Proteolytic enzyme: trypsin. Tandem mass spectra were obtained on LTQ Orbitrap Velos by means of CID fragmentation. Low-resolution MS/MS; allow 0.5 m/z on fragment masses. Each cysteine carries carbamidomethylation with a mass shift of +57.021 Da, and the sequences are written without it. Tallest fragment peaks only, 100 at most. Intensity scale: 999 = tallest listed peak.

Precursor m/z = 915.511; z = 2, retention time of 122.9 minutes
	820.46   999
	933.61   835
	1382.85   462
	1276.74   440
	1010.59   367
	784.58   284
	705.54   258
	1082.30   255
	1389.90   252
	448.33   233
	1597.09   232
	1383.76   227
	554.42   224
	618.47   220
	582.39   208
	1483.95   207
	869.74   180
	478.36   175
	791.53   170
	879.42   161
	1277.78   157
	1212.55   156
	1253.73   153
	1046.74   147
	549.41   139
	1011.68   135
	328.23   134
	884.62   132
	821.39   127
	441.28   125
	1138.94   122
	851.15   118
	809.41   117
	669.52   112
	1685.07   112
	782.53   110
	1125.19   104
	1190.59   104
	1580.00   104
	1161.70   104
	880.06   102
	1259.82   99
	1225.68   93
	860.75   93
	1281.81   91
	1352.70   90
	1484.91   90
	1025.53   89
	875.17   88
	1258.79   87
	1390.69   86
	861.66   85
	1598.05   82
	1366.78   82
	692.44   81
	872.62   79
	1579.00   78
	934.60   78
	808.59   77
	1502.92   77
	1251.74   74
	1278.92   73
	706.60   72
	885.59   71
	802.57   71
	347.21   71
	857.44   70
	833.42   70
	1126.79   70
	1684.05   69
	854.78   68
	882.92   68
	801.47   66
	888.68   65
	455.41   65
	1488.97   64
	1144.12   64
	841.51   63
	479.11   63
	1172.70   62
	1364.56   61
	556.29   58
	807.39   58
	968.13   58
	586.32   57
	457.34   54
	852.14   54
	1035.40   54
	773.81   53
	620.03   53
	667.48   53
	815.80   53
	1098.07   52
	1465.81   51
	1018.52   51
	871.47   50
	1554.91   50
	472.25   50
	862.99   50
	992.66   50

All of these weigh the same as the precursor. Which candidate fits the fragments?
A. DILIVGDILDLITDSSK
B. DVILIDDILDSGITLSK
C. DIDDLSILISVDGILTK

B = DVILIDDILDSGITLSK. b and y ions with a match: 7 for A, 24 for B and 5 for C.

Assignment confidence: 0.99
Assignments:
328.23	b3
347.21	y3
441.28	b4
448.33	y4
554.42	b5
618.47	y6
669.52	b6
705.54	y7
706.60	y7 13C
784.58	b7
802.57	y8-H2O
808.59	y15²⁺
820.46	y8
821.39	y8 13C
933.61	y9
934.60	y9 13C
992.66	b9-H2O
1010.59	b9
1011.68	b9 13C
1046.74	y10
1161.70	y11
1251.74	b12-H2O
1276.74	y12
1277.78	y12 13C
1382.85	b13
1383.76	b13 13C
1389.90	y13
1465.81	b14-H2O
1483.95	b14
1502.92	y14
1579.00	b15-H2O
1597.09	b15
1598.05	b15 13C
1684.05	b16